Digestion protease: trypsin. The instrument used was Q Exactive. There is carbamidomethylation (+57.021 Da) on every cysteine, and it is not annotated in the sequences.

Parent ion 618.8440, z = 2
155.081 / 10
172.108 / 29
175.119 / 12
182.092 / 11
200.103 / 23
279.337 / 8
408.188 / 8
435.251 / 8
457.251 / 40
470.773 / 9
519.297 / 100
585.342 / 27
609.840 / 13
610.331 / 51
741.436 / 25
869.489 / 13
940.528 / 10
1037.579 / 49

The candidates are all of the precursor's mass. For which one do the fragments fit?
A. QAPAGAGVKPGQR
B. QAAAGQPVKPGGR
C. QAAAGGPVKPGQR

Best fit: A

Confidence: 0.99
Explained peaks: 155.08 int(PG); 172.11 a2; 175.12 y1; 182.09 b2-H2O; 200.10 b2; 408.19 b5-NH3; 435.25 y9++; 457.25 y4; 470.77 y10++; 519.30 y11++; 585.34 y5; 609.84 parent-H2O++; 610.33 parent-NH3++; 741.44 y7; 869.49 y9; 940.53 y10; 1037.58 y11